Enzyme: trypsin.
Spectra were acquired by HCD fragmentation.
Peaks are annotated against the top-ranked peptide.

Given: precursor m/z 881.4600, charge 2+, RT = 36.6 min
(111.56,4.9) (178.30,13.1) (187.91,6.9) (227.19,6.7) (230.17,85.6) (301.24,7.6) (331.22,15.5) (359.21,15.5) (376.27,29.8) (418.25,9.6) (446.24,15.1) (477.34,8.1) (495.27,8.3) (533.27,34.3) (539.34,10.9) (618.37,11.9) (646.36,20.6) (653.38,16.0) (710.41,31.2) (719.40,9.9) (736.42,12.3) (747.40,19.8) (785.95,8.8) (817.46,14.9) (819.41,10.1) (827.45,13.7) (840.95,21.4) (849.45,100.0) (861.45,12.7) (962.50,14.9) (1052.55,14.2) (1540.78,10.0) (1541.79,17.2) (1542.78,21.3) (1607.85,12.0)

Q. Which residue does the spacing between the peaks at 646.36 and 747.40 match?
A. The residue matching the gap of 101.04 is threonine (T), residue mass 101.05.

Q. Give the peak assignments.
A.
- 230.17: whole tag
- 331.22: a1
- 359.21: b1
- 376.27: y1
- 418.25: a2
- 446.24: b2
- 533.27: b3
- 539.34: y2
- 618.37: a4
- 646.36: b4
- 653.38: y4
- 736.42: y5-64
- 747.40: b5
- 849.45: parent-64^2+
- 861.45: b6
- 962.50: b7
- 1052.55: y8-64

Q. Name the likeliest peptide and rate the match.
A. (+229.16)-ESSLTNTM(+15.99)GGYK(+229.16)
Confidence: 99%

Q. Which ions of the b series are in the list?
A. b1, b2, b3, b4, b5, b6 and b7.